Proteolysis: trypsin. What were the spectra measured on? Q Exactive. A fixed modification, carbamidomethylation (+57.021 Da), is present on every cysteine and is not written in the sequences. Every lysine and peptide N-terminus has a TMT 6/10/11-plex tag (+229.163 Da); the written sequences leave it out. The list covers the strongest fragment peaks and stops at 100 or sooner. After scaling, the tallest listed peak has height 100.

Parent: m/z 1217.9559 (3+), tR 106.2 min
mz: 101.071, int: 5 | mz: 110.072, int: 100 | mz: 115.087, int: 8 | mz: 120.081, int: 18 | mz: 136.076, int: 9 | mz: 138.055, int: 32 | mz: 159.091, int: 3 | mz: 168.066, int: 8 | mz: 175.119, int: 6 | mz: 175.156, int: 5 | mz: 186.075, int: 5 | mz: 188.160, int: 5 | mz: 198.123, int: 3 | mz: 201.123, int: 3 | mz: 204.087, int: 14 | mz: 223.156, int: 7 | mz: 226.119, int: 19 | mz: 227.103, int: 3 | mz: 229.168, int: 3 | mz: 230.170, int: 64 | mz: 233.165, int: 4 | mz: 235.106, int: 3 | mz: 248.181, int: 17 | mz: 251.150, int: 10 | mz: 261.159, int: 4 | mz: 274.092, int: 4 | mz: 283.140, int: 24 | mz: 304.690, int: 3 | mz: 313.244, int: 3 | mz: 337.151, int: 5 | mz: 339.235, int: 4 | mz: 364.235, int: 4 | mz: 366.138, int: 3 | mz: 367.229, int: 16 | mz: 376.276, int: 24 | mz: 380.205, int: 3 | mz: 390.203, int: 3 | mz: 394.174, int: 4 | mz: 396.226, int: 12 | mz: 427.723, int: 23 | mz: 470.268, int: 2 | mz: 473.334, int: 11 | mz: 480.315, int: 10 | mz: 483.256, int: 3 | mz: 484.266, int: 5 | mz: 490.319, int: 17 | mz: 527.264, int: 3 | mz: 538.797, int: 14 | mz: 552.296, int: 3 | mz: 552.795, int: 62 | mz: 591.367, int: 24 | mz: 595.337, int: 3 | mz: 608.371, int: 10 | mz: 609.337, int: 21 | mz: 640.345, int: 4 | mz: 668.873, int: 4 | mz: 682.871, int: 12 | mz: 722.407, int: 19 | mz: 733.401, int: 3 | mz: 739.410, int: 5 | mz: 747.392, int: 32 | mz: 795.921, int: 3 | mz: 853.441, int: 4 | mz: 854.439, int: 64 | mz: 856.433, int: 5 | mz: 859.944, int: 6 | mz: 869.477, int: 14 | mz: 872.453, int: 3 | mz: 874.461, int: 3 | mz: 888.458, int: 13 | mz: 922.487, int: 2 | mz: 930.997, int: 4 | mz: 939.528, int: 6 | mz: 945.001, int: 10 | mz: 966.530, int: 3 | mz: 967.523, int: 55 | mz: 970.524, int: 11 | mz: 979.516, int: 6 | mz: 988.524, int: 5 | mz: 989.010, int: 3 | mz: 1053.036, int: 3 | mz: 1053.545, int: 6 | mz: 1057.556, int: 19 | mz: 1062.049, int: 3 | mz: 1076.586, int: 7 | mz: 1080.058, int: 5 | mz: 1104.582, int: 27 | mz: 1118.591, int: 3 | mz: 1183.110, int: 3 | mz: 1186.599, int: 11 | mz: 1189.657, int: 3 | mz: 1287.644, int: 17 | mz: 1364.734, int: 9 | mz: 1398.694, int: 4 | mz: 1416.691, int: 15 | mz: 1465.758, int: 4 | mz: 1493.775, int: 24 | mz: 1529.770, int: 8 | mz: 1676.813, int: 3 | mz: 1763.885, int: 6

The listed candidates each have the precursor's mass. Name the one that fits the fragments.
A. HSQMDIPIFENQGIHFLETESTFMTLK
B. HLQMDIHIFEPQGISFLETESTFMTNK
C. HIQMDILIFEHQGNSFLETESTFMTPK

B fits best. Matched b and y ions: 3 for A, 37 for B and 11 for C.

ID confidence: near certain, 99%
Assigned peaks: 376.276 is y1, 490.319 is y2, 591.367 is y3, 722.407 is y4, 869.477 is y5, 970.524 is y6, 1057.556 is y7, 1186.599 is y8, 1287.644 is y9, 1416.691 is y10, 1529.770 is y11, 1763.885 is y13, 1080.058 is y17^2, 367.229 is b1, 480.315 is b2, 608.371 is b3, 304.690 is b3^2, 739.410 is b4, 854.439 is b5, 427.723 is b5^2, 967.523 is b6, 484.266 is b6^2, 1104.582 is b7, 552.795 is b7^2, 609.337 is b8^2, 1364.734 is b9, 682.871 is b9^2, 1493.775 is b10, 747.392 is b10^2, 795.921 is b11^2, 859.944 is b12^2, 888.458 is b13^2, 945.001 is b14^2, 988.524 is b15^2, 1062.049 is b16^2, 1118.591 is b17^2, 1183.110 is b18^2, 979.516 is b15-H2O^2, 1053.036 is b16-H2O^2, 1053.545 is b16-NH3^2, 339.235 is a1, 939.528 is a6, 1076.586 is a7, 198.123 is PQ-CO internal, 201.123 is IS internal, 223.156 is IH-CO internal, 226.119 is PQ internal, 227.103 is EP internal, 233.165 is IF-CO internal, 235.106 is SF internal, 251.150 is IH internal, 261.159 is IF internal, 283.140 is PQG internal, 364.235 is IHI internal, 390.203 is IFE internal, 396.226 is PQGI internal, 483.256 is PQGIS internal, 527.264 is HIFE internal, 101.071 is Imm-Q, 110.072 is Imm-H, 120.081 is Imm-F, 230.170 is cleaved tag